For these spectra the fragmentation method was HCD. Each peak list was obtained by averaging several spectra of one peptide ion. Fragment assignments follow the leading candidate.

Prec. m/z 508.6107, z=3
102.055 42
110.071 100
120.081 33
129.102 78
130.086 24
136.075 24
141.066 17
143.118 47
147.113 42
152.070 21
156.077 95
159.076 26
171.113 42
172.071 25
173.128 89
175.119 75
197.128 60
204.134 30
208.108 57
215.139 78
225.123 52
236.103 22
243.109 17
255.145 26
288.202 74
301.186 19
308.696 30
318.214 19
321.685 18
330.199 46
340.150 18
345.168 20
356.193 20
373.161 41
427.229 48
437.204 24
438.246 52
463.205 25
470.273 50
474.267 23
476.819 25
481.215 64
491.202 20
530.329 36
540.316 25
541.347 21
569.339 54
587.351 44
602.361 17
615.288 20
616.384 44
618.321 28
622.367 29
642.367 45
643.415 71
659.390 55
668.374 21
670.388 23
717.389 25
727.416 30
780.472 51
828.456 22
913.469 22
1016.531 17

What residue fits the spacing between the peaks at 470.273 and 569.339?
Measured gap 99.066 versus residue mass 99.068: a match to valine (V).

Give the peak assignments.
y1 +H 156.077, y2 +V 255.145, y3 +T 356.193, y4 +A 427.229, y5 +I 540.316, y7 +GA 668.374, b4 470.273, b5 +V 569.339, b6 +T 670.388, b7 +G 727.416, b9 +EG 913.469, a5 541.347, imm E 102.055, imm H 110.071

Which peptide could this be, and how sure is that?
RIEAVTGEGAIATVH (confidence 0.99)

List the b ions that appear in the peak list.
b4, b5, b6, b7 and b9.

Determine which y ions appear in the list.
y1, y2, y3, y4, y5 and y7.

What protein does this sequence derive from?
Alanine--tRNA ligase (alaS, P00957), residues 694 to 708.

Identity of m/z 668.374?
At m/z 668.374: y7, corresponding to the last 7 residues (GAIATVH), charge 1+.